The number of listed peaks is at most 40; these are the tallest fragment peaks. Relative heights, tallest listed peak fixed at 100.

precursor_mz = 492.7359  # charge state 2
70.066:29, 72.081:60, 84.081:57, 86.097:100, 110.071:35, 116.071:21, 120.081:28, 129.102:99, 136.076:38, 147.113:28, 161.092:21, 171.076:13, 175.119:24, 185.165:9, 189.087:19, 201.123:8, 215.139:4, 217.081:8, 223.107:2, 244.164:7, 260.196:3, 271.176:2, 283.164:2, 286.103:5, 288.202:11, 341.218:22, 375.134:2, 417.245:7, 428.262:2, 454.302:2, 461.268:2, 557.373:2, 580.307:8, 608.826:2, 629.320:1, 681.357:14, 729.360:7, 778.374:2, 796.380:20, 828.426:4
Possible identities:
1) STDTYELR: secure, 99%
PTMs: none; Formula: C41H65N11O17; Calculated monoisotopic mass: 983.4560 Da; Bonds covered: 6 of 7; Source protein: Serpin domain-containing protein (LOC108633803, A0A452EB98); Position in protein: 95-102; Taxon: Capra hircus; Observed mass: 983.457 Da
Fragment annotation:
* 175.119 = y1
* 288.202 = y2
* 417.245 = y3
* 580.307 = y4
* 681.357 = y5
* 796.380 = y6
* 189.087 = b2
* 271.176 = y2-17
* 778.374 = y6-18
* 171.076 = b2-18
* 286.103 = b3-18
* 161.092 = a2
* 86.097 = imm L/I
* 136.076 = imm Y

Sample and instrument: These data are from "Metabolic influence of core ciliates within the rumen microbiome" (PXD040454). Sample from Capra hircus. The proteins were cleaved with trypsin. The spectra were recorded on Q Exactive HF.